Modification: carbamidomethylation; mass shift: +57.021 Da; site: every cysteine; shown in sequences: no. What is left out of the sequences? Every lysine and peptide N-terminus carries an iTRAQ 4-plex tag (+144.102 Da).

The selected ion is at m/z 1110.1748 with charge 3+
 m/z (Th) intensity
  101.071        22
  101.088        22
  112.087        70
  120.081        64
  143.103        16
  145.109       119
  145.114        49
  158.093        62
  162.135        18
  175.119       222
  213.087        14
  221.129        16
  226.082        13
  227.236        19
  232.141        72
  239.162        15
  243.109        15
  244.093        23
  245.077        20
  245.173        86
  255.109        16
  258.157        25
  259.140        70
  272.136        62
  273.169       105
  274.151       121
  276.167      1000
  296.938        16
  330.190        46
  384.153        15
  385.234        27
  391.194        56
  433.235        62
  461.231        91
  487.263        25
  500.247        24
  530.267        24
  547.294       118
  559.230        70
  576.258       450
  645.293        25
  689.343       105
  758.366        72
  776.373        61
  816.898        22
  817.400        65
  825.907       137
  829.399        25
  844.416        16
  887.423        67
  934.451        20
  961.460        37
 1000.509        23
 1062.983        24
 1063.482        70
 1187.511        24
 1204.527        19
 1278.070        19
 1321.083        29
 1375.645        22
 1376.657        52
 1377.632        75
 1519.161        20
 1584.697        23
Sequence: QGMDLSANQDEETDQETFQLEIDRDTR (high)
Modified residues: only the fixed ones
Chemical formula: C132[13C]3H214N39[15N]O56S
Theoretical neutral mass: 3327.4919 Da
Mass error: +3.2 ppm
Intensity explained: 84%
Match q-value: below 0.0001
Protein match: Fascin (Fscn1, Q61553)
Residues: 277-303
Protein's organism: Mus musculus
Observed mass: 3327.503 Da
Labelled peaks: 101.071 = imm Q, 112.087 = imm R-NH3, 120.081 = imm F, 145.109 = tag ion, 158.093 = y1-NH3, 175.119 = y1, 243.109 = int(NQ), 244.093 = int(QD), 245.077 = int(DE), 245.173 = a1, 258.157 = y2-H2O, 259.140 = y2-NH3, 272.136 = int(DR), 273.169 = b1, 274.151 = y4^2, 276.167 = y2, 330.190 = b2, 391.194 = y3, 433.235 = a3, 461.231 = b3, 500.247 = int(IDRD), 530.267 = y4-NH3, 547.294 = y4, 559.230 = b4-NH3, 576.258 = b4, 645.293 = y5-NH3, 689.343 = b5, 758.366 = b6-H2O, 776.373 = b6, 816.898 = y13-H2O^2, 817.400 = y13-NH3^2, 825.907 = y13^2, 829.399 = b7-H2O, 887.423 = y7-NH3, 961.460 = b8, 1000.509 = y8-NH3, 1062.983 = y17^2, 1187.511 = b10-NH3

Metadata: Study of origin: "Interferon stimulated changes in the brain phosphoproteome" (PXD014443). The material is from Mus musculus. Recorded for this sample: material: primary astrocytes; extract: singly phosphorylated peptides; fraction: 2. Digestion: trypsin. Instrument used: Q Exactive.